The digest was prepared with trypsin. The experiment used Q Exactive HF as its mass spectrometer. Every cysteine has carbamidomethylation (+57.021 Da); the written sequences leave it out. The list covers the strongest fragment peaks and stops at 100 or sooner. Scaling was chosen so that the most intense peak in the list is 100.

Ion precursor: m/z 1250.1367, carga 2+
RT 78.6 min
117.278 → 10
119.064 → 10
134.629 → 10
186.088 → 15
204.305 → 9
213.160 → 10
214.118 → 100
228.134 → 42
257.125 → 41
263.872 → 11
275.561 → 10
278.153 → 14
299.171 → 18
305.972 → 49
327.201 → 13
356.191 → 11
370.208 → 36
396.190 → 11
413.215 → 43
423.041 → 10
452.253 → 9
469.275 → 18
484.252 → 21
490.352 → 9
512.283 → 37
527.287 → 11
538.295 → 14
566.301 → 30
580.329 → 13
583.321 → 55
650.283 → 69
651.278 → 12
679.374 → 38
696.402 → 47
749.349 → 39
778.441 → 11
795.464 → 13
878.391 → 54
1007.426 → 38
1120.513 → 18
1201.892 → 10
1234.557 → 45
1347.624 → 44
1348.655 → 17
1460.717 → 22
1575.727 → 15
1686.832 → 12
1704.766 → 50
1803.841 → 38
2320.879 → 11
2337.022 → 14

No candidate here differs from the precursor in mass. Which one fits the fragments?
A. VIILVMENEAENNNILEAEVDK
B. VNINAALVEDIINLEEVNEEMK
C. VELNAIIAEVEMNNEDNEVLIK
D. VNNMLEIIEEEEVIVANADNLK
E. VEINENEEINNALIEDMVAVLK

B - VNINAALVEDIINLEEVNEEMK.

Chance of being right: 0.99
Explained peaks: b2 (214.118) | y5 (650.283) | b6 (583.321) | y7 (878.391) | y14 (1704.766) | b7 (696.402) | y10 (1234.557) | y11 (1347.624) | int(NINA) (413.215) | int(NI) (228.134) | int(NAA) (257.125) | y6 (749.349) | y15 (1803.841) | y8 (1007.426) | b7-NH3 (679.374) | b5 (512.283) | int(INAA) (370.208) | b6-NH3 (566.301) | y12 (1460.717) | int(INA) (299.171) | y9 (1120.513) | y13 (1575.727) | int(NA) (186.088) | y2 (278.153) | b8 (795.464) | b3 (327.201) | b8-NH3 (778.441) | int(LV) (213.160)